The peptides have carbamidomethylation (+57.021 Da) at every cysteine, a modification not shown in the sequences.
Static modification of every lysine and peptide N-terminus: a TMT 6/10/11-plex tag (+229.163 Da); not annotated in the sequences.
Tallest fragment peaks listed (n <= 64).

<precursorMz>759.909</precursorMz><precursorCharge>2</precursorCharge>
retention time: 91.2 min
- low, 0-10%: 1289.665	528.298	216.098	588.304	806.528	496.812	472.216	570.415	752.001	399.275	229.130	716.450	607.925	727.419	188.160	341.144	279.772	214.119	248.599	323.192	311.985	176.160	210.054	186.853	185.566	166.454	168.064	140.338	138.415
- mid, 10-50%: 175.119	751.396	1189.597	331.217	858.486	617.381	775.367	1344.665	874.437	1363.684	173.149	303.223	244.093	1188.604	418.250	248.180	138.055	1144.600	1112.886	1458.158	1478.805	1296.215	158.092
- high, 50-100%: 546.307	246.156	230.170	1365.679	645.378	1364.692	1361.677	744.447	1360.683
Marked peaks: 546.307 (b3), 246.156 (y2), 230.170 (cleaved tag), 645.378 (b4), 744.447 (b5), 175.119 (y1), 751.396 (prec-NH3++), 331.217 (b1), 858.486 (b6), 617.381 (a4), 775.367 (y7), 874.437 (y8), 303.223 (a1), 244.093 (int. NE), 1188.604 (y11), 418.250 (b2), 1144.600 (b9), 158.092 (y1-NH3), 528.298 (b3-H2O), 216.098 (int. SQ), 472.216 (y4-NH3), 229.130 (y2-NH3), 716.450 (a5), 727.419 (b5-NH3), 214.119 (int. VN)
Match: TSQVVNTANEAR
Probability: 99%
PTMs: only the fixed ones
Elemental formula: C59[13C]4H108N19[15N]O23
Theoretical neutral mass: 1517.8001 Da
Explained intensity: 58%
Bond coverage: 9 of 11
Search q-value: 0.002
Protein's organism: Homo sapiens

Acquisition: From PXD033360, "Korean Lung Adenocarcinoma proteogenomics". Species sampled: Homo sapiens. Experimental condition: material: lung tissue; clinical group: never-smoker lung adenocarcinoma without EGFR or ALK alteration; extract: tryptic peptides, high-pH reversed-phase fraction, global proteome; fraction: 24. Digestion protease: trypsin. Fragment spectra were generated by HCD and measured on Q Exactive.